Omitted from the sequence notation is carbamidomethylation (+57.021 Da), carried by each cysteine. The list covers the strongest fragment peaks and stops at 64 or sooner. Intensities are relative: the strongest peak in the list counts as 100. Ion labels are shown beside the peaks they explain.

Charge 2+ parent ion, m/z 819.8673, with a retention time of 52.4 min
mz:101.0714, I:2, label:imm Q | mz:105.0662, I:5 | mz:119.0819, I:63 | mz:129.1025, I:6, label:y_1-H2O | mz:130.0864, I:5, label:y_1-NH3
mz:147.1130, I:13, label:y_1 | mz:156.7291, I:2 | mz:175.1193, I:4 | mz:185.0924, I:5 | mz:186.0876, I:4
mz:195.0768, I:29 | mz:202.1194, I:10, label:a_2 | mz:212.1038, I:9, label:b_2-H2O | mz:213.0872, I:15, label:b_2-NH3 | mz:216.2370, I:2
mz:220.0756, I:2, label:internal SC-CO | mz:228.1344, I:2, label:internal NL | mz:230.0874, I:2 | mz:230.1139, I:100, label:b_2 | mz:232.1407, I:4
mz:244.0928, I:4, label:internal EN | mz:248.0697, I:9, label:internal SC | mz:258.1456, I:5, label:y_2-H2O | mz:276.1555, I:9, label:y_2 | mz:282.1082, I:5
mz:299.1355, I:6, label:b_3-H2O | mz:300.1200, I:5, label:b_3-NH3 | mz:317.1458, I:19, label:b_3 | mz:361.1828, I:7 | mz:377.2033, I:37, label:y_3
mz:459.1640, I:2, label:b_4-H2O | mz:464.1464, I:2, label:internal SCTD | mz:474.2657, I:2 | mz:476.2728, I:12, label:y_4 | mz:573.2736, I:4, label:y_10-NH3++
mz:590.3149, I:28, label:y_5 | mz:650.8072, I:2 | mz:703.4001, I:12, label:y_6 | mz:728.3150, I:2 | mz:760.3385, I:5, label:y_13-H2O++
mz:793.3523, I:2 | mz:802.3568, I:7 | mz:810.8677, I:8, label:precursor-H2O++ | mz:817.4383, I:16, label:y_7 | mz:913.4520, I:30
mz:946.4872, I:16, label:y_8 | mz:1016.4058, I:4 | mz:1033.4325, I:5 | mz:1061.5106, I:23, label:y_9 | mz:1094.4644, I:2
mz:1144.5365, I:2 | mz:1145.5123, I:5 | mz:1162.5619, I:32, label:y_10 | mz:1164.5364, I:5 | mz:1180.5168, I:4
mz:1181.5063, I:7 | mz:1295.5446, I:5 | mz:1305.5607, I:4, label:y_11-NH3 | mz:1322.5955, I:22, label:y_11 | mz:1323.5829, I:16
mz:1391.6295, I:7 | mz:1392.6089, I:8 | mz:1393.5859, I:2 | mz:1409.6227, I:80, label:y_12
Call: TQSCTDENLNVTEK (firm, 99%)
Modified residues: only the fixed ones
Explained intensity: 68%
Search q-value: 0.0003

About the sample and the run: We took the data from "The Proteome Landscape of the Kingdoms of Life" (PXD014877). Digestion: trypsin. Spectra were acquired by HCD fragmentation; the instrument was Q Exactive.